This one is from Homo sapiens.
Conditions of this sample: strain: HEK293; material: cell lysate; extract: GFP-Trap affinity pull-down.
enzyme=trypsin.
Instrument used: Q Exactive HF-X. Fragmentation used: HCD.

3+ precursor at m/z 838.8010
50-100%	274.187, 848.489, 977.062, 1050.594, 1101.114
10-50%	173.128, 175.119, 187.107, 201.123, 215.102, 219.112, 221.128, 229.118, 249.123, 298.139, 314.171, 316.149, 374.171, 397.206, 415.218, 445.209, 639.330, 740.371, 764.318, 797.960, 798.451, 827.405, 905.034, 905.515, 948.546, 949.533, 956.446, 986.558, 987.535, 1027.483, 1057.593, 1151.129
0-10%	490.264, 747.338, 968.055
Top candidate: VDVTFGSLTSAALGLEPVVLRDVR
ID confidence: high
Measured neutral mass: 2513.381 Da | Stretches of unproven order: V1-D2, S10-D22
Fragment matches: 173.128 [int(VT-CO)] | 175.119 [y(1)] | 187.107 [a(2)] | 201.123 [int(VT)] | 215.102 [b(2)] | 221.128 [int(TF-CO)] | 249.123 [int(TF)] | 274.187 [y(2)] | 298.139 [int(DVT-H2O)] | 314.171 [b(3)] | 316.149 [int(DVT)] | 397.206 [b(4)-H2O] | 415.218 [b(4)] | 797.960 [y(15) 2+] | 848.489 [y(16) 2+] | 905.034 [y(17) 2+] | 948.546 [y(18) 2+] | 968.055 [y(19)-H2O 2+] | 977.062 [y(19) 2+] | 1050.594 [y(20) 2+] | 1101.114 [y(21) 2+]
Probably mixed in: FATGITPFEFENMAESTGMYLR, charge 3, m/z 838.06; its peaks: 219.112 [b(2)] | 490.264 [b(5)] | 639.330 [y(5)] | 740.371 [y(6)] | 827.405 [y(7)] | 956.446 [y(8)] | 1027.483 [y(9)]